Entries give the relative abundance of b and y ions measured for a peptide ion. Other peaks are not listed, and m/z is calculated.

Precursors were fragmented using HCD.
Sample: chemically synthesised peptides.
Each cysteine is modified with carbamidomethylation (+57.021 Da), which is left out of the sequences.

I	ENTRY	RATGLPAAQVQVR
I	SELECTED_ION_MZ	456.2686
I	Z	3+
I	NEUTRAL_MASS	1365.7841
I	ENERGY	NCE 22
peak_mz,I,assignment
175.119,500,y1
250.153,200,b5++
251.161,400,y4++
274.187,600,y2
298.679,4099,b6++
315.190,600,y5++
334.198,2300,b7++
350.709,900,y6++
369.716,2500,b8++
386.215,1000,b4
402.246,3000,y3
433.746,800,b9++
434.754,7202,y8++
483.280,600,b10++
499.299,10000,b5
501.314,4700,y4
629.373,3799,y5
667.389,3799,b7
700.410,2600,y6
738.426,1300,b8
771.447,1000,y7
866.484,800,b9
868.500,500,y8

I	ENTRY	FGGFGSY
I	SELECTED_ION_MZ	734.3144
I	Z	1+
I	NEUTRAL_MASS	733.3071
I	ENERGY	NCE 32
peak_mz,I,assignment
182.081,3899,y1
205.097,7002,b2
262.119,10000,b3
269.113,3401,y2
326.135,1300,y3
409.187,800,b4
466.208,400,b5
473.203,800,y4

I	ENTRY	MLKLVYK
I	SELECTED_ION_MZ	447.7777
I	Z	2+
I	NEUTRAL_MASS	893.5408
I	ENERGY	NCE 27
peak_mz,I,assignment
147.113,2300,y1
245.132,2200,b2
310.176,2200,y2
325.715,1300,y5++
373.227,400,b3
382.257,1700,y6++
409.245,1200,y3
486.311,1000,b4
522.329,3301,y4
585.379,1300,b5
650.424,10000,y5
748.443,1100,b6
763.508,5000,y6

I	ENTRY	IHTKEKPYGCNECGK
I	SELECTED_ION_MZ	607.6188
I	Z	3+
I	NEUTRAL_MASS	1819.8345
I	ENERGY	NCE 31
peak_mz,I,assignment
204.134,600,y2
251.150,4800,b2
352.198,500,b3
364.165,600,y3
493.208,400,y4
542.713,1400,y9++
606.760,500,y10++
671.282,500,y11++
729.346,600,b12++
735.329,1801,y12++
785.853,10000,y13++
824.303,600,y7
854.383,600,y14++
987.366,400,y8
1084.419,1801,y9

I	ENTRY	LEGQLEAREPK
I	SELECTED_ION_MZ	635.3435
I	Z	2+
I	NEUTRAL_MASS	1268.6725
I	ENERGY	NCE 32
peak_mz,I,assignment
147.113,800,y1
243.134,6499,b2
244.166,7798,y2
300.155,1200,b3
373.208,300,y3
421.740,500,y7++
428.214,2000,b4
485.769,800,y8++
513.764,200,b9++
514.280,8999,y9++
529.309,1300,y4
541.298,500,b5
562.291,100,b10++
578.801,5098,y10++
600.346,4900,y5
670.341,200,b6
729.389,6499,y6
842.473,6602,y7
897.479,800,b8
970.532,800,y8
1026.521,4399,b9
1027.553,10000,y9
1156.596,1200,y10

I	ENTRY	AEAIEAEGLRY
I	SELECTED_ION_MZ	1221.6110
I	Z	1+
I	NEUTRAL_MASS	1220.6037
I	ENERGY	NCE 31
peak_mz,I,assignment
201.087,1400,b2
272.124,3999,b3
338.182,900,y2
385.208,2000,b4
451.266,500,y3
508.288,10000,y4
514.251,2100,b5
585.288,1100,b6
637.330,800,y5
708.367,8301,y6
714.330,800,b7
771.352,1700,b8
884.436,600,b9
950.494,700,y8
1021.531,7202,y9
1040.537,4500,b10

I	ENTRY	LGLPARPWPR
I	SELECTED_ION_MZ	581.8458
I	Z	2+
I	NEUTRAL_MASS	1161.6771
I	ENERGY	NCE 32
peak_mz,I,assignment
171.113,3022,b2
175.119,7207,y1
272.172,2325,y2
284.197,2559,b3
356.206,698,y5++
440.251,8604,y7++
496.793,2094,y8++
525.304,3257,y9++
555.304,10000,y4
608.388,4419,b6
879.495,3022,y7
891.520,5581,b8
988.573,3721,b9

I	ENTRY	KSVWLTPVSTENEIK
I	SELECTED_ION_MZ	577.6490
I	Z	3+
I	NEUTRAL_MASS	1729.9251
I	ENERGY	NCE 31
peak_mz,I,assignment
147.113,600,y1
216.134,100,b2
251.145,100,b4++
260.197,800,y2
315.203,300,b3
358.211,900,b6++
367.190,300,y6++
389.239,200,y3
406.737,200,b7++
410.706,200,y7++
501.282,900,b4
503.282,1100,y4
508.767,3799,y9++
559.290,400,y10++
614.366,3301,b5
632.325,1500,y5
715.414,5601,b6
733.373,2000,y6
812.466,200,b7
820.405,10000,y7
911.535,600,b8
919.473,1600,y8
1016.526,3401,y9
1117.573,100,y10

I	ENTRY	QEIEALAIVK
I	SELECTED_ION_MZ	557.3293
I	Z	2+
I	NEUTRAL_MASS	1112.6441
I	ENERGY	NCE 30
peak_mz,I,assignment
147.113,3701,y1
246.181,4399,y2
258.108,3201,b2
359.265,1600,y3
371.193,800,b3
428.779,1000,y8++
430.302,2900,y4
543.386,3401,y5
571.272,200,b5
614.424,7998,y6
743.466,10000,y7
755.393,300,b7
856.550,6401,y8
985.593,1200,y9

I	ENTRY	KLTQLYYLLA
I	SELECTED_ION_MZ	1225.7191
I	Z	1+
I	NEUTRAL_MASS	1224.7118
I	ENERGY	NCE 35
peak_mz,I,assignment
203.139,412,y2
242.186,3196,b2
343.234,1547,b3
471.293,3093,b4
584.377,7422,b5
747.440,10000,b6
910.503,9692,b7
1023.587,10000,b8
1136.671,4536,b9